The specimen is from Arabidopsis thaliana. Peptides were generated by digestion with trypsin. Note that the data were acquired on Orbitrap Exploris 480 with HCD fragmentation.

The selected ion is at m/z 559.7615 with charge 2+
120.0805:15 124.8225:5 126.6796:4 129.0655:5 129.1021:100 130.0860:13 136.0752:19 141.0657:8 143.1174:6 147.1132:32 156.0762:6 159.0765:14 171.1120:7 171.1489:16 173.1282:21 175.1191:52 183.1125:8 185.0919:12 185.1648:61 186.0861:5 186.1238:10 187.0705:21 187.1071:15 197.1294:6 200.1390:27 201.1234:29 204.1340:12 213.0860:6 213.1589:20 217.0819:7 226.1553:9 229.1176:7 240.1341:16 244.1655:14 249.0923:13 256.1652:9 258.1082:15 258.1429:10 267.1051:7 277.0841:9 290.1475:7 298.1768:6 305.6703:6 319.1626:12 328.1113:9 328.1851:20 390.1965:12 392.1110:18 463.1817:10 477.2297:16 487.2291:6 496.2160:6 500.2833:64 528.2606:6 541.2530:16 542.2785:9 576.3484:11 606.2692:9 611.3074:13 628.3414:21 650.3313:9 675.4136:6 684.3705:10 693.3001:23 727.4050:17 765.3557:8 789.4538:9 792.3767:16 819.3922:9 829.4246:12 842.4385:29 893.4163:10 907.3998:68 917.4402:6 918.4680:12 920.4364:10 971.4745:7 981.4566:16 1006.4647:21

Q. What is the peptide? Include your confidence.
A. M(+15.99)EDVQPIDR 0.99

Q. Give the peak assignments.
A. 175.1191: y1, 213.0860: b2-CH4SO, 249.0923: a2, 277.0841: b2, 290.1475: y2, 305.6703: y5-H2O 2+, 328.1113: b3-CH4SO, 392.1110: b3, 477.2297: y8-H2O 2+, 500.2833: y4, 611.3074: y5-NH3, 628.3414: y5, 727.4050: y6, 842.4385: y7, 971.4745: y8
Further peaks fit a co-eluting peptide: IVDVSESAGDK (2+, m/z 560.28): 147.1132: y1, 213.1589: b2, 319.1626: y3, 328.1851: b3, 390.1965: y4, 606.2692: y6, 693.3001: y7, 792.3767: y8, 907.3998: y9, 1006.4647: y10